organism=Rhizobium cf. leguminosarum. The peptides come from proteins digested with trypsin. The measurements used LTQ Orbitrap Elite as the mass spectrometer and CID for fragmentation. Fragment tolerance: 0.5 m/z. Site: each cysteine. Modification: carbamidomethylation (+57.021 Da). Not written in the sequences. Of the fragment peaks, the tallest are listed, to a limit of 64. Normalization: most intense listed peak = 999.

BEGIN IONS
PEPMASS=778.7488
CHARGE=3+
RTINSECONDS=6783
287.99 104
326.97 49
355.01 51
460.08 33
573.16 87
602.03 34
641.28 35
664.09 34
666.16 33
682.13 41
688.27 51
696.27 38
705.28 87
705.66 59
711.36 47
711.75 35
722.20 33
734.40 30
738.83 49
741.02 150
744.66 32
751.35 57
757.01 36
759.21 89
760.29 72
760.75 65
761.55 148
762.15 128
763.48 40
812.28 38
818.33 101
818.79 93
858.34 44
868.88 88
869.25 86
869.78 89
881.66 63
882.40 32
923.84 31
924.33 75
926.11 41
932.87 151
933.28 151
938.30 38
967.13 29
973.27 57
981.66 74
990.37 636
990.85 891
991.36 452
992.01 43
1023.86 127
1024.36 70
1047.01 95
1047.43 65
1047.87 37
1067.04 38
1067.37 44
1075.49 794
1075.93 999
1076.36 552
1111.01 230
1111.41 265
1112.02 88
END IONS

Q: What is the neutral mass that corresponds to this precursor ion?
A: 2333.225 Da. Working: subtract the proton mass 1.00728 from the m/z, then multiply by 3.

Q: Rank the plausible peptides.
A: IAGIDQTLIELGHDVADLGDLR
Confidence in the match: very strong, 99%
Also possible: -

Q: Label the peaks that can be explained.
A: 287.99 = y2, 355.01 = b4, 460.08 = y4, 573.16 = y5, 688.27 = y6, 705.28 = y13^2+, 738.83 = b14^2+, 741.02 = y21^3+, 759.21 = y7, 761.55 = y14^2+, 812.28 = b8, 818.33 = y15^2+, 858.34 = y8, 868.88 = y16^2+, 932.87 = y17^2+, 973.27 = y9, 990.85 = y18^2+, 1023.86 = b20^2+, 1047.01 = y19^2+, 1075.93 = y20^2+, 1111.41 = y21^2+

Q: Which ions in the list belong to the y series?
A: y2, y4, y5, y6, y7, y8, y9, y13, y14, y15, y16, y17, y18, y19, y20 and y21.